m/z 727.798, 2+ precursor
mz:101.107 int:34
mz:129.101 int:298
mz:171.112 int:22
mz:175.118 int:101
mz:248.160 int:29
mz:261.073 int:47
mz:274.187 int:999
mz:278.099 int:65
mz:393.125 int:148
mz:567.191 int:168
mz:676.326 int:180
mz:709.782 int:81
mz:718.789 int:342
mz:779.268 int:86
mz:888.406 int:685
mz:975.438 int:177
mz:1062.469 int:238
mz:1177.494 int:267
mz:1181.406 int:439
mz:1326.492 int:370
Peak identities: y1 +R = 175.12 | y2 +V = 274.19 | y6 = 676.33 | y8 +PD = 888.41 | y9 +S = 975.44 | y10 +S = 1062.47 | y11 +D = 1177.49 | y12 +C[Methylthio] = 1326.49 | b2 +KC[Methylthio] = 278.10 | b3 +D = 393.13 | b5 +SS = 567.19 | b7 +PD = 779.27 | b11 = 1181.41 | b2-NH3 = 261.07 | a1 = 101.11 | p-H2O++ = 718.79
Proposed sequence: KC[Methylthio]DSSPDSAEDVR (99%)
Modifications: methylthio (MMTS) blocking on C2
Calculated mass: 1453.5813 Da
Share of listed intensity explained: 91%
Backbone bonds with an ion: 8 of 12
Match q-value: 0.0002
Species: Bos taurus
Precursor neutral mass: 1453.581 Da
Peptide ends: one end was not made by the enzyme
Residues whose order the peaks leave open: P6-D7, S8-D11

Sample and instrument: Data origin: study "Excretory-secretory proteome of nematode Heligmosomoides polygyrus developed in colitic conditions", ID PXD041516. The sample was obtained from Heligmosomoides polygyrus bakeri. The proteins underwent trypsin digestion. Tandem mass spectra were obtained on LTQ Orbitrap Elite.